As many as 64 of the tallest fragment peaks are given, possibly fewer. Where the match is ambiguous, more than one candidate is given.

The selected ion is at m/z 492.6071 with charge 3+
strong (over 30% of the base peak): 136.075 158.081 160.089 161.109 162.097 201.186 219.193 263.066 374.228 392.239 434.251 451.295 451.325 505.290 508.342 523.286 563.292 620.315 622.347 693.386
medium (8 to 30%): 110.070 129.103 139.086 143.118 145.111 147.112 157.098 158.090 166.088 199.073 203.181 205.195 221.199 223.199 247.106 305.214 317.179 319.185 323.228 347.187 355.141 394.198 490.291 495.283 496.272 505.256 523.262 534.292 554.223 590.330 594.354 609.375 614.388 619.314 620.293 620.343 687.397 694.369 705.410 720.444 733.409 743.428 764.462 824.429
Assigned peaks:
| m/z | ion |
|---|---|
| 451.325 | y1 +K[+304.2054] |
| 614.388 | y2 +Y |
| 743.428 | y3 +E |
| 434.251 | b1 +[+304.2054]-E |
| 563.292 | b2 +E |
| 620.315 | b3 +G |
| 733.409 | b4 +I |
| 705.410 | a4 |
| 136.075 | Imm-Y |
| 305.214 | cleaved tag |
Assignment: [+304.2054]-EEGIEYK[+304.2054]
How sure: very strong, 99%
Other candidates: none
Modifications: an iTRAQ 8-plex tag on the N-terminus and an iTRAQ 8-plex tag on K7
Calculated monoisotopic mass: 1474.8129 Da
Precursor error: -9.1 ppm
Matched intensity: 21%
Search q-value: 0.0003
Protein match: Dihydrolipoyl dehydrogenase (DLD, A0ABI7X6D9)
Residues: 411-417
Species: Felis catus
Order not fixed by the main ion series: none

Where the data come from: The sample analysed here came from Felis catus. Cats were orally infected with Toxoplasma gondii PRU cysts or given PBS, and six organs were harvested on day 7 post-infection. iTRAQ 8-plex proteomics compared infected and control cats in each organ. Experimental condition: time: 7 days post-infection. Digestion was done with trypsin. MS used: TripleTOF 5600.